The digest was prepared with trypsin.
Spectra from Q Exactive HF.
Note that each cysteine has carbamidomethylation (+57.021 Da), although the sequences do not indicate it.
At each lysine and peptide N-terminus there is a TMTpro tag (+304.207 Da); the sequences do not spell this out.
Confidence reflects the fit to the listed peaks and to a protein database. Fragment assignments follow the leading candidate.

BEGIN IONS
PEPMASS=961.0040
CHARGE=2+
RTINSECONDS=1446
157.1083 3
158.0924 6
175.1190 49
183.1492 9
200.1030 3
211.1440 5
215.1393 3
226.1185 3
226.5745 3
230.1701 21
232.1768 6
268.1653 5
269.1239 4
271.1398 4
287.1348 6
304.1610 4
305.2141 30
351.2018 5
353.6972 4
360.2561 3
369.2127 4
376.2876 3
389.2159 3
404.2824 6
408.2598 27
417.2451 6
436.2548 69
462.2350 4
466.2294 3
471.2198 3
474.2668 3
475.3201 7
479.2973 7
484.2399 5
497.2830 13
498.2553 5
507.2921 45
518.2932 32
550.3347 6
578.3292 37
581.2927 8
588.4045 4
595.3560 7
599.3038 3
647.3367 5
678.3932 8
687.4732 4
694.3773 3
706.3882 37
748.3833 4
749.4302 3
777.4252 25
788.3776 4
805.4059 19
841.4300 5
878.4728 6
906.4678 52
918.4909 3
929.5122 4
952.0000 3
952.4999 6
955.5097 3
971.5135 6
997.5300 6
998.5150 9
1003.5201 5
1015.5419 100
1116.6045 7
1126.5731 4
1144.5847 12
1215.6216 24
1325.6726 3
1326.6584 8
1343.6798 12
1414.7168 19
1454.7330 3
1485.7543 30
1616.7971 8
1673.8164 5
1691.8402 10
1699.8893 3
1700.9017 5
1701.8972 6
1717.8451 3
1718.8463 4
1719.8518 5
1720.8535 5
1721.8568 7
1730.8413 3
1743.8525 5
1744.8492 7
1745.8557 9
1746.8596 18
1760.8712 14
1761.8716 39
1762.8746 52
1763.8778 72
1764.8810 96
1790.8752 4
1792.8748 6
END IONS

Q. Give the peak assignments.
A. [(157.11, "y1-H2O"), (158.09, "y1-NH3"), (175.12, "y1"), (183.15, "internal-PI-CO"), (200.10, "internal-AQ"), (211.14, "internal-PI"), (215.14, "internal-TL"), (268.17, "internal-PIG"), (271.14, "internal-AAQ"), (287.13, "y2-NH3"), (304.16, "y2"), (305.21, "intact tag"), (369.21, "internal-PIGT"), (408.26, "a1"), (417.25, "y3"), (436.25, "b1"), (479.30, "a2"), (498.26, "internal-PIGTE"), (507.29, "b2"), (518.29, "y4"), (550.33, "a3"), (578.33, "b3"), (599.30, "y11-H2O²⁺"), (647.34, "y5"), (678.39, "a4"), (706.39, "b4"), (748.38, "y6"), (749.43, "a5"), (777.43, "b5"), (788.38, "y7-NH3"), (805.41, "y7"), (878.47, "a6"), (906.47, "b6"), (918.49, "y8"), (952.00, "precursor-H2O²⁺"), (952.50, "precursor-NH3²⁺"), (997.53, "y9-H2O"), (998.52, "y9-NH3"), (1003.52, "b7"), (1015.54, "y9"), (1116.60, "b8"), (1126.57, "y10-H2O"), (1144.58, "y10"), (1215.62, "y11"), (1325.67, "y12-H2O"), (1326.66, "y12-NH3"), (1343.68, "y12"), (1414.72, "y13"), (1485.75, "y14")]

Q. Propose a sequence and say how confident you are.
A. MAAQAEPIGTETLER (near certain, 99%)

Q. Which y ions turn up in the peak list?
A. y1, y2, y3, y4, y5, y6, y7, y8, y9, y10, y11, y12, y13 and y14.

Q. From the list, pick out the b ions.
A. b1, b2, b3, b4, b5, b6, b7 and b8.

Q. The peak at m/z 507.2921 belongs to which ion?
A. The annotation at m/z 507.2921 is b2, which stands for the first 2 residues (MA), charge 1+.